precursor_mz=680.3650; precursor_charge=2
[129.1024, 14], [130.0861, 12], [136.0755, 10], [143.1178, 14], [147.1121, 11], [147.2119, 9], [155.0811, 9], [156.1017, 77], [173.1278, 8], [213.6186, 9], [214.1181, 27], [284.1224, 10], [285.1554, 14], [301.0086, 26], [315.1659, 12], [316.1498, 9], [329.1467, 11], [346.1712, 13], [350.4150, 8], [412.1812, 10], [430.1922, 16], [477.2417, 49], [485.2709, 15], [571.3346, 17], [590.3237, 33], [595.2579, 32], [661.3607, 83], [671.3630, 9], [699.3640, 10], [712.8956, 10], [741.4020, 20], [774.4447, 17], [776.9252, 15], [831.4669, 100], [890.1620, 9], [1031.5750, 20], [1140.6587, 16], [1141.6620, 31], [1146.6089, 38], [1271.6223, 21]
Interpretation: VNDK(lac)GIAISSQR (uncertain); alternatively VNDK(lac)GIALSSQR (uncertain)
Mass alone cannot separate the I and L versions.
Peak identities for the first candidate:
m/z 214.1181: b2
m/z 316.1498: int. DK(lac)
m/z 329.1467: b3
m/z 430.1922: int. NDK(lac)
m/z 477.2417: y4
m/z 590.3237: y5
m/z 661.3607: y6
m/z 671.3630: p-H2O²⁺
m/z 699.3640: b6
m/z 774.4447: y7
m/z 831.4669: y8
m/z 1031.5750: y9
m/z 1146.6089: y10

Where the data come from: Biological source: Frankliniella sp. BIOUG14947-G11. Recorded for this sample: material: whole insect; extract: anti-lactyllysine immunoaffinity enrichment. The digest was prepared with trypsin. Acquisition details: instrument Q Exactive HF, fragmentation HCD.